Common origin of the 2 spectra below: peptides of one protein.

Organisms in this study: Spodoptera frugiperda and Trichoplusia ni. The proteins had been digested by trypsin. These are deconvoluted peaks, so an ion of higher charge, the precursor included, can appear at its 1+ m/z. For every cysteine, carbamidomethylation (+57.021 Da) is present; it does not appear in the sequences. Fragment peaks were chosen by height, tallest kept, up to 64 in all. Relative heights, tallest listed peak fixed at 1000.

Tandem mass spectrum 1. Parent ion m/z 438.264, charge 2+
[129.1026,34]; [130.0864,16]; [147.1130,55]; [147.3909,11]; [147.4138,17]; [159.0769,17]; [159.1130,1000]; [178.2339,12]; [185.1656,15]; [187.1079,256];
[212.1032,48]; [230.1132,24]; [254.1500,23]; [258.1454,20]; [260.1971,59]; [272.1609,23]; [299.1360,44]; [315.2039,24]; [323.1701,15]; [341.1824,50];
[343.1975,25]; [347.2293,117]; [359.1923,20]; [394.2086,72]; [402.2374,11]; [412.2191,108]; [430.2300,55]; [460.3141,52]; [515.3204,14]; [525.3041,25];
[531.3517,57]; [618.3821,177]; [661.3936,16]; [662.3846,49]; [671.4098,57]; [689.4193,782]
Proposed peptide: SVASALSIK, probability 99%
Peak identities:
129.10 y1-H2O
130.09 y1-NH3
147.11 y1
159.08 int. AS
159.11 a2
187.11 b2
212.10 int. ASA-H2O
230.11 int. ASA
254.15 int. SAL-H2O
258.15 b3
260.20 y2
272.16 int. SAL
343.20 int. ASAL
347.23 y3
359.19 int. SALS
460.31 y4
531.35 y5
618.38 y6
671.41 y7-H2O
689.42 y7

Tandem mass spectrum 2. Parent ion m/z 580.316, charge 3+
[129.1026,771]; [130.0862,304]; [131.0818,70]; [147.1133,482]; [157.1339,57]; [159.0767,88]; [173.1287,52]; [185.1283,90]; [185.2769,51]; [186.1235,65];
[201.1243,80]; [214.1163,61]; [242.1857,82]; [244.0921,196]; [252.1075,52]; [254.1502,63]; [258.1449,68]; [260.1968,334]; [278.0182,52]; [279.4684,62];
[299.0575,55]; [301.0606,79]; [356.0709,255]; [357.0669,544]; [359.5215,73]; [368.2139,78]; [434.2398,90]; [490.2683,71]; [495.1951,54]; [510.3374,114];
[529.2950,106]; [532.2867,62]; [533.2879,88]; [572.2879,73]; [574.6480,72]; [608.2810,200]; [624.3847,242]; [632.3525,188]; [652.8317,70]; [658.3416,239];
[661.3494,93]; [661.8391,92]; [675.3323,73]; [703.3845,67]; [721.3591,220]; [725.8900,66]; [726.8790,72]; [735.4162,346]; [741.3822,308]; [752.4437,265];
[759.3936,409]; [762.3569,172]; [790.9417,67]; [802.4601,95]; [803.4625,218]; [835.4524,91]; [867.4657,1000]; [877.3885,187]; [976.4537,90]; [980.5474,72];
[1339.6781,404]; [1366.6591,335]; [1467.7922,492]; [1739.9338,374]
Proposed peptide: ASIKEETLDQNHILK, probability 99%
Peak identities:
129.10 y1-H2O
130.09 y1-NH3
131.08 a2
147.11 y1
159.08 b2
173.13 int. SI-CO
201.12 int. SI
242.19 y2-H2O
244.09 int. DQ
252.11 int. NH
254.15 b3-H2O
258.14 int. KE
260.20 y2
368.21 y6-NH3^2
434.24 y7^2
495.20 int. DQNH
510.34 y4
529.30 b5
574.65 precursor-NH3^3
624.38 y5
658.34 b6
661.35 y11-H2O^2
661.84 y11-NH3^2
675.33 b12-NH3^2
725.89 y12-NH3^2
735.42 y6-NH3
741.38 b7-H2O
752.44 y6
759.39 b7
790.94 y13^2
867.47 y7
980.55 y8
1339.68 y11
1366.66 b12
1467.79 y12

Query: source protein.
Pre-mRNA-processing factor 39 isoform X1 (LOC113504863, A0A7E5WSK8, Trichoplusia ni).

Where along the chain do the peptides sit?
ASIKEETLDQNHILK (197-211), SVASALSIK (806-814).

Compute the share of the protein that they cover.
24 out of 1007 residues (2%).